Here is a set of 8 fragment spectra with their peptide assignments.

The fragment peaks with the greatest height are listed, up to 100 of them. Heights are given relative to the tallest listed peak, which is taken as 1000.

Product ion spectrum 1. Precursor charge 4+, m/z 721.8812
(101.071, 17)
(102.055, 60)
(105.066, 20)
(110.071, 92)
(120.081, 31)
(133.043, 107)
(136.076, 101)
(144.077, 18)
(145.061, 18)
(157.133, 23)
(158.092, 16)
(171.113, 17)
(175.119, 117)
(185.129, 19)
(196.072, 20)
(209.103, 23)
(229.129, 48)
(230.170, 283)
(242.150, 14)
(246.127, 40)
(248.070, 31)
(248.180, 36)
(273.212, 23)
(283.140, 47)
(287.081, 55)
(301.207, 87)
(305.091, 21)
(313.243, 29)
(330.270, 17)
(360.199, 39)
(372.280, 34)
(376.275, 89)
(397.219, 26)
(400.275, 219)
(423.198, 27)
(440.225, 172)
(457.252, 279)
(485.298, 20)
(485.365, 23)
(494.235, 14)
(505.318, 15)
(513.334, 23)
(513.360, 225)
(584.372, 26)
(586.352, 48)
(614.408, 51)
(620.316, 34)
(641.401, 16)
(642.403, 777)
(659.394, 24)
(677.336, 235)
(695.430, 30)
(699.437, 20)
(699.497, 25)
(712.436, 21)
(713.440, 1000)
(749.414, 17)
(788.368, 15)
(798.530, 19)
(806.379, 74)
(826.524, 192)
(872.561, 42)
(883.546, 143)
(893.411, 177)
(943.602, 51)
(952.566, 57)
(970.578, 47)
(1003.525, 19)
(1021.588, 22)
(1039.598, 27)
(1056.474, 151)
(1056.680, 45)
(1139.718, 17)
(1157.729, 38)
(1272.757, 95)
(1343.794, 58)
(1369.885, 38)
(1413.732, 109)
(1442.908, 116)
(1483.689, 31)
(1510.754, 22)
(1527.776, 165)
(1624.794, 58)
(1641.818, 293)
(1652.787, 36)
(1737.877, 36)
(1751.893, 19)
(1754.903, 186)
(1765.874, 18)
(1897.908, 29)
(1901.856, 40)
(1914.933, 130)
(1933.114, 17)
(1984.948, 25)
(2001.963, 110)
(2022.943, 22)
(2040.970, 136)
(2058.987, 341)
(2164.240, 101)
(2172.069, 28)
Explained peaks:
ion	m/z
y1	175.119
y3	360.199
y4	457.252
y4^2	229.129
y5	620.316
y6	677.336
y7	806.379
y8	893.411
y9	1056.474
y10	1413.732
y11	1527.776
y12	1641.818
y13	1754.903
y14	1914.933
y15	2001.963
y16	2058.987
y17	2172.069
b1	301.207
b2	400.275
b3	513.360
b4	642.403
b5	713.440
b6	826.524
b7	883.546
b8	970.578
y1-NH3	158.092
y4-NH3	440.225
y7-H2O	788.368
y11-NH3	1510.754
y12-NH3	1624.794
y13-NH3	1737.877
y14-NH3	1897.908
y15-NH3	1984.948
y16-H2O	2040.970
b5-H2O	695.430
b8-H2O	952.566
a1	273.212
a2	372.280
a3	485.365
a4	614.408
a6	798.530
int GS	145.061
int AL-CO	157.133
int LG	171.113
int AL	185.129
int ALG	242.150
int SC(cam)	248.070
int PGQ	283.140
int GSC(cam)-H2O	287.081
int GSC(cam)	305.091
int NNK(tmt)	586.352
int LNNK(tmt)	699.437
int NNK(tmt)Y	749.414
immonium Q	101.071
immonium E	102.055
immonium C(cam)	133.043
immonium Y	136.076
tag ion	230.170
Potential peptides:
1. (tmt)-AVLEALGSC(cam)LNNK(tmt)YSEGYPGQR (99%)
PTMs: a TMT 6/10/11-plex tag on the N-terminus, carbamidomethylation on C9 and a TMT 6/10/11-plex tag on K13
Chemical formula: C120[13C]8H204N32[15N]2O39S
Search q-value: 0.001
Observed mass: 2883.496 Da

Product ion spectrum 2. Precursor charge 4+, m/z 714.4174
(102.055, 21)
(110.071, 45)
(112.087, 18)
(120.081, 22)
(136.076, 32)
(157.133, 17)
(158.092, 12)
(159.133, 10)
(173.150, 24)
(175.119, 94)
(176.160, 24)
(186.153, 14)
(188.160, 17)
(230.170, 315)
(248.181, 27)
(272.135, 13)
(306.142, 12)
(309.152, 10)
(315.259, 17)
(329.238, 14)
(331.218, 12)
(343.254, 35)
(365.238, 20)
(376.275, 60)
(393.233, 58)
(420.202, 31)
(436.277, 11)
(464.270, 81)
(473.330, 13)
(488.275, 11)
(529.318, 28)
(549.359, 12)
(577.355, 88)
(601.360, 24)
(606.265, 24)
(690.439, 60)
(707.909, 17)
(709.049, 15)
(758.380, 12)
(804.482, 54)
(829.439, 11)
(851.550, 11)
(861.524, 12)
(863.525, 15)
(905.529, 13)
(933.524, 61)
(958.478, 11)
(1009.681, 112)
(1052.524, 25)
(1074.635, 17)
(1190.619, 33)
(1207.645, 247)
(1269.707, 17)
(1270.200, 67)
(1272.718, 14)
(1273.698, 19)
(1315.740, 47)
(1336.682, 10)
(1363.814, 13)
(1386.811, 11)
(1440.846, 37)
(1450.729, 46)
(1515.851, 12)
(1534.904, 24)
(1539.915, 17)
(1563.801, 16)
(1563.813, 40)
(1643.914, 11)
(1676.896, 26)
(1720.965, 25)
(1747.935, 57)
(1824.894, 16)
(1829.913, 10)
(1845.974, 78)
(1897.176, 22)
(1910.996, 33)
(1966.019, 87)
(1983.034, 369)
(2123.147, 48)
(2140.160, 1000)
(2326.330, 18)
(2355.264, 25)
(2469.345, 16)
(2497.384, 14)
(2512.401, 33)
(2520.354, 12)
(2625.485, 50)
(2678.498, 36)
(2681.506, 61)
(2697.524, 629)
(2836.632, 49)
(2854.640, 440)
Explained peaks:
ion	m/z
y1	376.275
y4	1009.681
y8	1440.846
y9	1539.915
y10	1897.176
y13	2326.330
y15	2512.401
b1	343.254
b3	529.318
b5	829.439
b6	958.478
b7	1315.740
b8^2	707.909
b9	1515.851
b10	1643.914
b12	1845.974
a1	315.259
prec	2854.640
immonium E	102.055
immonium Y	136.076
tag ion	230.170
Potential peptides:
1. (tmt)-LGEWNEK(tmt)VTQSDLYK(tmt)K(tmt) (90%)
PTMs: a TMT 6/10/11-plex tag on the N-terminus, a TMT 6/10/11-plex tag on K7, a TMT 6/10/11-plex tag on K15 and a TMT 6/10/11-plex tag on K16
Chemical formula: C119[13C]16H216N26[15N]4O36
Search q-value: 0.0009
Observed mass: 2853.640 Da

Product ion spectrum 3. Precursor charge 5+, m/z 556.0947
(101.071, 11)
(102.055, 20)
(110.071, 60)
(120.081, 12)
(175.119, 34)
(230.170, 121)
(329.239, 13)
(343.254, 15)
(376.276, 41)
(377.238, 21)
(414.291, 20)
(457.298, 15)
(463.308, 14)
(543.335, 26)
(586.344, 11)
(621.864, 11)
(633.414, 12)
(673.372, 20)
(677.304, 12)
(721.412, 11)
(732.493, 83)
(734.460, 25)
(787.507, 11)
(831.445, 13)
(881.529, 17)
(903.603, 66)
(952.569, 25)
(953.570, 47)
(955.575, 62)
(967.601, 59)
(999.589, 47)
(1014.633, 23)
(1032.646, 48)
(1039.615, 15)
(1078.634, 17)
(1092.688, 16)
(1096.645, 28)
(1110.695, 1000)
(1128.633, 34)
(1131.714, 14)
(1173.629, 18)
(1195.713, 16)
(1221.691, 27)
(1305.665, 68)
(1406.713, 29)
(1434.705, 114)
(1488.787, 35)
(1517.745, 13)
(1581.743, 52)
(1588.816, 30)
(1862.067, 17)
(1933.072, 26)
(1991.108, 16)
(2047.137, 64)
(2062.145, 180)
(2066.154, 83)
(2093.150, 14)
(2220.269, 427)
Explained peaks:
ion	m/z
y1	376.276
y4	967.601
y5	1096.645
y6	1195.713
b1	343.254
b2	414.291
b3	543.335
b9	1305.665
b10	1434.705
b11	1581.743
y4-CH4SO	903.603
y5-CH4SO	1032.646
y5-H2O	1078.634
y6-CH4SO	1131.714
b11-CH4SO	1517.745
a10	1406.713
immonium Q	101.071
immonium E	102.055
tag ion	230.170
Potential peptides:
1. (tmt)-LAEQAERYDEM(ox)VESM(ox)K(tmt)K(tmt) (90%)
PTMs: a TMT 6/10/11-plex tag on the N-terminus, oxidation on M11, oxidation on M15, a TMT 6/10/11-plex tag on K16 and a TMT 6/10/11-plex tag on K17
Chemical formula: C110[13C]12H201N26[15N]3O39S2
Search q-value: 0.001
Observed mass: 2775.437 Da

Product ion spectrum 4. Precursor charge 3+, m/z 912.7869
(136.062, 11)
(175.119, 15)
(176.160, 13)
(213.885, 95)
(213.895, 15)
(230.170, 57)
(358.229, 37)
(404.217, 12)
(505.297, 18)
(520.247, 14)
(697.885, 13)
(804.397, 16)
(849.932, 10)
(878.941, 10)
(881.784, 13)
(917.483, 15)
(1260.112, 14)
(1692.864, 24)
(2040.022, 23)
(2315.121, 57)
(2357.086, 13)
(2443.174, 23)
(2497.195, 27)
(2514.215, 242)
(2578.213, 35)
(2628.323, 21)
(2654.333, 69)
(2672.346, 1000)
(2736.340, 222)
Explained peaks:
ion	m/z
y1	175.119
y6	520.247
y10	804.397
y11	917.483
b1	358.229
b2	505.297
y23-CH4SO	2315.121
b17-CH4SO	2040.022
prec	2736.340
tag ion	230.170
Potential peptides:
1. (tmt)-QFTSSSSM(ox)K(tmt)GSC(cam)GIGGGIGGGSSR (90%)
PTMs: a TMT 6/10/11-plex tag on the N-terminus, oxidation on M8, a TMT 6/10/11-plex tag on K9 and carbamidomethylation on C12
Chemical formula: C105[13C]8H188N32[15N]2O40S2
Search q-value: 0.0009
Observed mass: 2735.339 Da

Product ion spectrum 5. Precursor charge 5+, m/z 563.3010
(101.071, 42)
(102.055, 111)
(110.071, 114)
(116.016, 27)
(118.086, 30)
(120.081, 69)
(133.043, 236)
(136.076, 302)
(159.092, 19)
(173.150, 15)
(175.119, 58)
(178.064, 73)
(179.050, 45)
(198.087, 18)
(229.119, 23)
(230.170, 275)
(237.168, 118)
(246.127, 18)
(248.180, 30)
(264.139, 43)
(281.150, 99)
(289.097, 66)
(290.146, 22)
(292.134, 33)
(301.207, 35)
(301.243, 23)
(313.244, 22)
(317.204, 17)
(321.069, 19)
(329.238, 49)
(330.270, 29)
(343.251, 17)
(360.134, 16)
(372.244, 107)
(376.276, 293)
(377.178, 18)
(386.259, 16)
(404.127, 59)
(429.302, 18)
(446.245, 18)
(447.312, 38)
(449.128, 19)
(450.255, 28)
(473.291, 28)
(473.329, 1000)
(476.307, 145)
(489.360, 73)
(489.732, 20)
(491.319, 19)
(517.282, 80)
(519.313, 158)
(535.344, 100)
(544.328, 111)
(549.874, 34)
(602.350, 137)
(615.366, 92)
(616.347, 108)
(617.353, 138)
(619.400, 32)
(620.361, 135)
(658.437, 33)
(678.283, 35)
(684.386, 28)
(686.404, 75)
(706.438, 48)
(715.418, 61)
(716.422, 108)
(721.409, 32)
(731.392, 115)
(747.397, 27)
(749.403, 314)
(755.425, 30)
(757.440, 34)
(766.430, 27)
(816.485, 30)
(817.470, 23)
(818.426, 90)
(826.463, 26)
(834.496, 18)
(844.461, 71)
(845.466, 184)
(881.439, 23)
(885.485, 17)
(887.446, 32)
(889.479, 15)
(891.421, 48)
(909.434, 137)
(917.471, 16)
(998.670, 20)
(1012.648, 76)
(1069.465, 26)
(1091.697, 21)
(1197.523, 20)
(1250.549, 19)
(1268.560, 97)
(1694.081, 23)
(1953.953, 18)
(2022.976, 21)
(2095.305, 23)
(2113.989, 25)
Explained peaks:
ion	m/z
y1	376.276
y2	473.329
y2^2	237.168
b1	301.207
b2	372.244
b3	519.313
b4	620.361
b5	749.403
b6	909.434
b7	1069.465
b8	1197.523
b9	1268.560
b14	1953.953
b15	2113.989
b4-H2O	602.350
b5-H2O	731.392
b6-H2O	891.421
b9-H2O	1250.549
a3	491.319
a5	721.409
a6	881.439
int C(cam)Q	289.097
int C(cam)C(cam)	321.069
int C(cam)QA	360.134
int K(tmt)A	429.302
int C(cam)C(cam)Q	449.128
int DK(tmt)	473.291
int ADK(tmt)	544.328
int AADK(tmt)	615.366
immonium Q	101.071
immonium E	102.055
immonium F	120.081
immonium C(cam)	133.043
tag ion	230.170
Potential peptides:
1. (tmt)-AAFTEC(cam)C(cam)QAADK(tmt)AAC(cam)LLPK(tmt) (99%)
PTMs: a TMT 6/10/11-plex tag on the N-terminus, carbamidomethylation on C6, carbamidomethylation on C7, a TMT 6/10/11-plex tag on K12, carbamidomethylation on C15 and a TMT 6/10/11-plex tag on K19
Chemical formula: C113[13C]12H205N28[15N]3O35S3
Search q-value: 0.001
Observed mass: 2811.469 Da

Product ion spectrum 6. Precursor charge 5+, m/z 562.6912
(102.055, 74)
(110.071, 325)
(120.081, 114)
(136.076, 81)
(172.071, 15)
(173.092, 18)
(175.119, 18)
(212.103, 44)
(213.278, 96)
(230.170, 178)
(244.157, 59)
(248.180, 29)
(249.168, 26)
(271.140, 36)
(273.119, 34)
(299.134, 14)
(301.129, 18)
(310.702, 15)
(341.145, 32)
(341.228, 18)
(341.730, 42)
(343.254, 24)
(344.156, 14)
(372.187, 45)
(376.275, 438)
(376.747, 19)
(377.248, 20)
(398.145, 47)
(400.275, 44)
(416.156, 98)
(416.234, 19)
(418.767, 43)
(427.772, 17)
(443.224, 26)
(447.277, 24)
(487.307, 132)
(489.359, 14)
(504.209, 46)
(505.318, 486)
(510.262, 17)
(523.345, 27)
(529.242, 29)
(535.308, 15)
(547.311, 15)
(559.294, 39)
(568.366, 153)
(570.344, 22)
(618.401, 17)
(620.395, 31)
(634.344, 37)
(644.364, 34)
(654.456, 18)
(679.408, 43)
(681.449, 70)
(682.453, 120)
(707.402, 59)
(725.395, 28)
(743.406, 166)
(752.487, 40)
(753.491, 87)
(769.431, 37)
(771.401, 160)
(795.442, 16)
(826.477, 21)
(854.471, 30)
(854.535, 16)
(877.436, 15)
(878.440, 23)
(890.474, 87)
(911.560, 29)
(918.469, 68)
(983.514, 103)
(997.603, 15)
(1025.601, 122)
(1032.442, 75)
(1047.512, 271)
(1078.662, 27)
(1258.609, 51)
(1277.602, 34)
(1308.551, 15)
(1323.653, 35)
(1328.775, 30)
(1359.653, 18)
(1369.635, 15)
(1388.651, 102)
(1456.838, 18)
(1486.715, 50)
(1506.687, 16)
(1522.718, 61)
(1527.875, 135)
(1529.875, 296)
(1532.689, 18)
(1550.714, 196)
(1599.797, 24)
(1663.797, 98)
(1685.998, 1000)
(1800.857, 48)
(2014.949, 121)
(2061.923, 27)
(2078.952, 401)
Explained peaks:
ion	m/z
y1	376.275
y2	505.318
y3	618.401
b2	400.275
b3	547.311
b4	634.344
b5	771.401
b6	918.469
b7	1047.512
b9	1258.609
b11	1550.714
b12	1663.797
b13	1800.857
b15	2078.952
y2-H2O	487.307
y2-H2O^2	244.157
b4-CH4SO	570.344
b5-CH4SO	707.402
b6-CH4SO	854.471
b7-CH4SO	983.514
b10-CH4SO	1323.653
b10-H2O	1369.635
b11-CH4SO	1486.715
b12-CH4SO	1599.797
b15-CH4SO	2014.949
b15-NH3	2061.923
a5	743.406
a6	890.474
a11	1522.718
int PN	212.103
int HY	301.129
int EPN	341.145
int HYD	416.156
int PNEY	504.209
int IHYD	529.242
immonium E	102.055
immonium H	110.071
immonium F	120.081
immonium Y	136.076
tag ion	230.170
Potential peptides:
1. (tmt)-VAM(ox)SHFEPNEYIHYDLLEK(tmt) (99%)
PTMs: a TMT 6/10/11-plex tag on the N-terminus, oxidation on M3 and a TMT 6/10/11-plex tag on K19
Chemical formula: C123[13C]8H195N27[15N]2O37S
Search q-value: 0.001
Observed mass: 2808.420 Da

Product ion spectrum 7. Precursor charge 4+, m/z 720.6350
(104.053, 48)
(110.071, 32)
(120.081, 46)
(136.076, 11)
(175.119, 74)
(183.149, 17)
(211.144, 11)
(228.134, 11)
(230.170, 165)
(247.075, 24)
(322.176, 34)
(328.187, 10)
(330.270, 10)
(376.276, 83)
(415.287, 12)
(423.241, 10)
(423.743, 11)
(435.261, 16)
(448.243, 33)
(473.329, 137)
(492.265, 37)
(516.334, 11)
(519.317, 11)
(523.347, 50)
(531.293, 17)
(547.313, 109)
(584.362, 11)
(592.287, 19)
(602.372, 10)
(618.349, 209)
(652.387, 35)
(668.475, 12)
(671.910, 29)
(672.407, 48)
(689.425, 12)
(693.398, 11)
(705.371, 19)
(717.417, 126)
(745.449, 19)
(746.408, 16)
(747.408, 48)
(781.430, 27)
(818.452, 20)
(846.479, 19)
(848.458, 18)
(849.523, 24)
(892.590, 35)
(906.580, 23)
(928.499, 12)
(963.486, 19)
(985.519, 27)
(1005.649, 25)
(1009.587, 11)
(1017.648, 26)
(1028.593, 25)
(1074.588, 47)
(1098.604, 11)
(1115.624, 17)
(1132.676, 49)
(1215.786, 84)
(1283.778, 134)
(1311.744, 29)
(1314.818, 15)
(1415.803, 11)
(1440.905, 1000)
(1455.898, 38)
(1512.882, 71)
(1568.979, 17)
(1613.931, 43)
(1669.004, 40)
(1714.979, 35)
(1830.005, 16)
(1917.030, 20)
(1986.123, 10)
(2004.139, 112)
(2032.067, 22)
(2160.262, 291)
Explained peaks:
ion	m/z
y1	376.276
y2	523.347
y3	652.387
y4	781.430
y5	928.499
y6	985.519
y7	1098.604
y9	1512.882
y10	1613.931
y11	1714.979
y12	1830.005
y13	1917.030
y14	2032.067
b2	448.243
b3	547.313
b4	618.349
b5	717.417
b6	848.458
b7	963.486
a3	519.317
a5	689.425
int TGK(tmt)	516.334
immonium M	104.053
immonium F	120.081
tag ion	230.170
Potential peptides:
1. (tmt)-SMVAVMDSDTTGK(tmt)LGFEEFK(tmt) (99%)
PTMs: a TMT 6/10/11-plex tag on the N-terminus, a TMT 6/10/11-plex tag on K13 and a TMT 6/10/11-plex tag on K20
Chemical formula: C119[13C]12H210N25[15N]3O39S2
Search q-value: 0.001
Observed mass: 2878.511 Da

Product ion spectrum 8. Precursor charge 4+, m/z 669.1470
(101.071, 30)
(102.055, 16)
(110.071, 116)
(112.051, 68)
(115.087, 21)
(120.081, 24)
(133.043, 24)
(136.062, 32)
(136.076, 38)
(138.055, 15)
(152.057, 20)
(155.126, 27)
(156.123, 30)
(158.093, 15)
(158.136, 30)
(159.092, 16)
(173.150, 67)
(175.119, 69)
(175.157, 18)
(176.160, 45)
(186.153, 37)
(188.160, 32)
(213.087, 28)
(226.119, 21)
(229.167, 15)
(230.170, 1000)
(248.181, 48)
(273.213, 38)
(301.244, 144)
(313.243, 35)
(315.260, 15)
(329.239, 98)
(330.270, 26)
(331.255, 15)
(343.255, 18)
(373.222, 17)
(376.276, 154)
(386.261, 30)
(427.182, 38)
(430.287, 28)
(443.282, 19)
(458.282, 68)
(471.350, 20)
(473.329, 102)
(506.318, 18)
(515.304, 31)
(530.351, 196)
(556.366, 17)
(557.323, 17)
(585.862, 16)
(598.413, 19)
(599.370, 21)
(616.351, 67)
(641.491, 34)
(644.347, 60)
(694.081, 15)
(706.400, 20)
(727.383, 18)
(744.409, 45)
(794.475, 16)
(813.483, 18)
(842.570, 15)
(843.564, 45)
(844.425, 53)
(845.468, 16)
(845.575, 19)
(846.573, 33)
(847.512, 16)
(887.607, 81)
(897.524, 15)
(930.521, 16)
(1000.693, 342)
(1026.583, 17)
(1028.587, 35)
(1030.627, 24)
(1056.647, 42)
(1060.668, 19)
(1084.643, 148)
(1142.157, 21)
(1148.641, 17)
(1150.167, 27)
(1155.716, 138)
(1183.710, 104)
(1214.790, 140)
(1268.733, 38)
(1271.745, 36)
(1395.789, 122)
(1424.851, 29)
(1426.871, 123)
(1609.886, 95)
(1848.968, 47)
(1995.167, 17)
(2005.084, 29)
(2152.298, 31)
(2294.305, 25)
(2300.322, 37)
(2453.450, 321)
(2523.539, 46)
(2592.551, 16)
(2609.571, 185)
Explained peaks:
ion	m/z
y1	376.276
y2	473.329
y3	530.351
y4	887.607
y5	1000.693
y7	1214.790
y9	1426.871
b1	329.239
b2	458.282
b3	515.304
b4	644.347
b6	1148.641
y14-CH4SO	2152.298
b5-CH4SO	727.383
b6-CH4SO	1084.643
b7-CH4SO	1183.710
b9-CH4SO	1395.789
b11-CH4SO	1609.886
a1	301.244
a2	430.287
a4	616.351
int PDVD	427.182
int PDVDIK(tmt)	897.524
immonium E	102.055
tag ion	230.170
Potential peptides:
1. (tmt)-VEGEM(ox)K(tmt)VPDVDIK(tmt)GPK(tmt) (99%)
PTMs: a TMT 6/10/11-plex tag on the N-terminus, oxidation on M5, a TMT 6/10/11-plex tag on K6, a TMT 6/10/11-plex tag on K13 and a TMT 6/10/11-plex tag on K16
Chemical formula: C108[13C]16H209N23[15N]4O34S
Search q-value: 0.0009
Observed mass: 2672.559 Da

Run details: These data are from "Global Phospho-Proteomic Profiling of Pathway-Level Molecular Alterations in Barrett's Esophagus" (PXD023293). Species of origin: Homo sapiens. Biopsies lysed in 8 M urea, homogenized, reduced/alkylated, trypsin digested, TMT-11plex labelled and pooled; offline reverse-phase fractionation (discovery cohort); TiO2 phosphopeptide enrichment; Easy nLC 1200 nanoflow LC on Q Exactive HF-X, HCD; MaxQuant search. Digested with trypsin. Data acquired on Q Exactive HF-X. The software merged each recognised isotope cluster into one peak at charge 1.